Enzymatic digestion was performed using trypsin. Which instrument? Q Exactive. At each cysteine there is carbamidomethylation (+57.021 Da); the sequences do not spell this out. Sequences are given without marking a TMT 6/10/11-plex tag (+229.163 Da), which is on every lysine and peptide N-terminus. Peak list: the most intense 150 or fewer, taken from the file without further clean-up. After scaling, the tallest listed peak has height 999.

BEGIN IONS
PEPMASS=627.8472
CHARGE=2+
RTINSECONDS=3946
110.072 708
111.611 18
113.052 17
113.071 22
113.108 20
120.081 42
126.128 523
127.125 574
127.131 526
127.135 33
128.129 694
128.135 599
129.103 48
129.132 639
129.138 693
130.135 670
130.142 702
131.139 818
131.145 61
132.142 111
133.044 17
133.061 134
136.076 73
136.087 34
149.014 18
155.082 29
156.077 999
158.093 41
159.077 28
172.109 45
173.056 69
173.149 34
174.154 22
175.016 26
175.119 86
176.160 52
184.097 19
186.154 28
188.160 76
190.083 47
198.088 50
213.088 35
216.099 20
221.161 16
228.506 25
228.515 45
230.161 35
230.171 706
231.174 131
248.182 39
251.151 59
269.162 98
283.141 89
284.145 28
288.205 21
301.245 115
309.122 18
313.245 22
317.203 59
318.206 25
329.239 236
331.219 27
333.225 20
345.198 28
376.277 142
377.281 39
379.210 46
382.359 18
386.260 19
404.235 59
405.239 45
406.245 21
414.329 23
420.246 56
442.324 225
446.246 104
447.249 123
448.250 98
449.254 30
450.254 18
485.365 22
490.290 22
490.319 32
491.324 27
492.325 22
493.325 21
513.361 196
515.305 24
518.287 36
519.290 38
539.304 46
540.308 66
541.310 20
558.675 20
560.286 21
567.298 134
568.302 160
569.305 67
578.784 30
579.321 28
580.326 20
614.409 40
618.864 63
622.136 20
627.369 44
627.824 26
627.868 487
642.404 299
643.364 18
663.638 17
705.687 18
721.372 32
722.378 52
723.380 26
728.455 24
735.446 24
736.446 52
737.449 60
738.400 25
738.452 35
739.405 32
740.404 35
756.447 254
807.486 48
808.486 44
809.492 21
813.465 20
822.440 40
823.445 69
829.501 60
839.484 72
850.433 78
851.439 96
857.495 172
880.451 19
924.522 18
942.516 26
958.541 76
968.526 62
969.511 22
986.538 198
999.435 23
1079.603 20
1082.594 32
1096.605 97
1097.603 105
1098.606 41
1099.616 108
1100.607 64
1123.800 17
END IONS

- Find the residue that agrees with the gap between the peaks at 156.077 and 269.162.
  gap=113.085; residue=leucine or isoleucine (L/I); residue mass=113.084

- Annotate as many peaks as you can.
  156.077 [y1], 269.162 [y2], 329.239 [b1], 442.324 [b2], 513.361 [b3], 642.404 [b4], 756.447 [b5], 857.495 [b6], 986.538 [b7], 1099.616 [b8], 251.151 [y2-H2O], 839.484 [b6-H2O], 968.526 [b7-H2O], 969.511 [b7-NH3], 1082.594 [b8-NH3], 301.245 [a1], 414.329 [a2], 485.365 [a3], 614.409 [a4], 728.455 [a5], 829.501 [a6], 958.541 [a7], 198.088 [int(NT-H2O)], 216.099 [int(NT)], 110.072 [imm H], 230.171 [tag ion], 126.128 [reporter], 127.125 [reporter], 127.131 [reporter], 127.135 [reporter], 128.129 [reporter], 128.135 [reporter], 129.132 [reporter], 129.138 [reporter], 130.135 [reporter], 130.142 [reporter], 131.139 [reporter], 131.145 [reporter], 132.142 [reporter iso1], 231.174 [tag ion iso1]

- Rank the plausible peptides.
  VIAENTELH (confidence 0.99)

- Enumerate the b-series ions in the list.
  b1, b2, b3, b4, b5, b6, b7 and b8.